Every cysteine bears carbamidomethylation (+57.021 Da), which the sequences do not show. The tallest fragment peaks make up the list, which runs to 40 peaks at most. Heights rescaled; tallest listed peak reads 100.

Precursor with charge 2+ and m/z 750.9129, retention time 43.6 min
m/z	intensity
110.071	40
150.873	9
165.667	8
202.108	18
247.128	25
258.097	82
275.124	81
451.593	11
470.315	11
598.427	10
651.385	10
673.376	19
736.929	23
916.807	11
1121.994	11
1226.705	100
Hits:
  HHPGSILSLTVSPR: 0.60
Neutral mass: 1499.811 Da
Peak annotations:
immonium H 110.071
a2 247.128
b2 275.124
y13-H2O^2 673.376
y12 1226.705

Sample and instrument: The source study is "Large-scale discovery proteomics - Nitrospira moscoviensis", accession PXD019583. Biological source: Nitrospira moscoviensis. Sample conditions: run type: fraction series; strain: M-1; genome: NZ_CP011801.1; material: cells; medium: NOB mineral salts medium with nitrite; setting: membrane bioreactor, steady state; extract: soluble protein fraction, high pH reversed-phase fractionated; fraction: high pH fraction 7. For digestion, trypsin was used. Which instrument? Q Exactive.